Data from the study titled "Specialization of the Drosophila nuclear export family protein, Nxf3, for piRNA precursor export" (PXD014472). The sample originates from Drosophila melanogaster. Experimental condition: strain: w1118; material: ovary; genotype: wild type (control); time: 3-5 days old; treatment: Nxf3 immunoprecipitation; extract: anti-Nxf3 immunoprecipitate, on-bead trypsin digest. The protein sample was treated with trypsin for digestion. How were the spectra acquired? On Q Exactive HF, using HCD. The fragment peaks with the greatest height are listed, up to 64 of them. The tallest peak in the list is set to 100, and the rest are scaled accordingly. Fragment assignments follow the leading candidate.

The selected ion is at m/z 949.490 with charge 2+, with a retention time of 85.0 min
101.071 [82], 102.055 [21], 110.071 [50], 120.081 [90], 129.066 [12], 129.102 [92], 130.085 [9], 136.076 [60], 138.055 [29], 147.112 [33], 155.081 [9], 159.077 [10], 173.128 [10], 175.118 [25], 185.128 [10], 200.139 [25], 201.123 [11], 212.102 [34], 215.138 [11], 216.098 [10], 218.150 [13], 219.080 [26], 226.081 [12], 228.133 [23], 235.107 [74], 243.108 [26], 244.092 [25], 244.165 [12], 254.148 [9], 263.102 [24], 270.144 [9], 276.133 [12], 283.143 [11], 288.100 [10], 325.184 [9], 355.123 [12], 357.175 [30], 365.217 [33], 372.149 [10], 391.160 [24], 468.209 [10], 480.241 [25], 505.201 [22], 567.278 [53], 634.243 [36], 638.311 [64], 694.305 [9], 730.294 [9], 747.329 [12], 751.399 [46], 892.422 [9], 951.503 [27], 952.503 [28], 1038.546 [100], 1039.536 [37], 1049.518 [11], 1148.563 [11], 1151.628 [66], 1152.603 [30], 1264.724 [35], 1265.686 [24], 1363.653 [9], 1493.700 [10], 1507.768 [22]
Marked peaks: 147.112 [y1 +K], 218.150 [y2 +A], 365.217 [y3 +F], 480.241 [y4 +D], 567.278 [y5 +S], 638.311 [y6 +A], 751.399 [y7 +L], 951.503 [y9 +SI], 1038.546 [y10 +S], 1151.628 [y11 +L], 1264.724 [y12 +L], 263.102 [b2 +DF], 391.160 [b3 +Q], 505.201 [b4 +N], 634.243 [b5 +E], 747.329 [b6 +L], 129.102 [y1-H2O], 130.085 [y1-NH3], 200.139 [y2-H2O], 201.123 [y2-NH3], 730.294 [b6-NH3], 235.107 [a2], 159.077 [int(AS)], 185.128 [int(LA)], 216.098 [int(NE-CO)], 226.081 [int(NE-H2O)], 243.108 [int(QN)], 244.092 [int(NE)], 276.133 [int(FQ)], 357.175 [int(NEL)], 372.149 [int(QNE)], 101.071 [Q immonium], 102.055 [E immonium], 120.081 [F immonium], 952.503 [y9 13C]
Candidate: DFQNELLSSILASDFAK - strong
PTMs: none
Monoisotopic mass: 1896.9469 Da
Matched intensity: 69%
Cleavages seen: 14 of 16
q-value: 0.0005
Protein: Putative tRNA pseudouridine synthase Pus10 (Pus10, Q9VPK7)
Location: 81-97
Organism: Drosophila melanogaster
Observed mass: 1896.965 Da